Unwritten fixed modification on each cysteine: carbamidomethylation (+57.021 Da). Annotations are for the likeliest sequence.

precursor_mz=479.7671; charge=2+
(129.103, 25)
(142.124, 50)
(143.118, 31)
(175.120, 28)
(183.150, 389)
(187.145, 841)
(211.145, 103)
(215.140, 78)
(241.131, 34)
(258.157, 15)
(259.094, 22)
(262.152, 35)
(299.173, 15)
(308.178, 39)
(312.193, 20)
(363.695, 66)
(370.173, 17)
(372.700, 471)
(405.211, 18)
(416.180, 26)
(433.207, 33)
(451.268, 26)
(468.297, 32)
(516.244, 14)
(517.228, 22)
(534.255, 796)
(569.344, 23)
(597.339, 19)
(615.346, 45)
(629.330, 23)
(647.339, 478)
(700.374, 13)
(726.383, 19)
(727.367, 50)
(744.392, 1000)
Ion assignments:
183.15 → int. IP-CO
187.15 → a2+
211.15 → int. IP
215.14 → b2+
258.16 → int. TR
259.09 → y2-H2O+
312.19 → b3+
363.70 → y6-H2O++
372.70 → y6++
416.18 → y3-NH3+
433.21 → y3+
468.30 → int. PITR
516.24 → y4-H2O+
517.23 → y4-NH3+
534.26 → y4+
597.34 → int. PITRE
629.33 → y5-H2O+
647.34 → y5+
726.38 → y6-H2O+
727.37 → y6-NH3+
744.39 → y6+
Candidates, best first:
  TIPITREE	99%
Elemental formula: C41H71N11O15
Mass error: +6.8 ppm
Matched intensity: 92%
Bonds covered: 4 of 7
Taxon: Homo sapiens

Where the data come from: This one is from Homo sapiens. Conditions of this sample: material: lens fiber cells; extract: urea-insoluble fraction. The digest was prepared with trypsin. MS2 spectra: HCD, acquired on Q Exactive.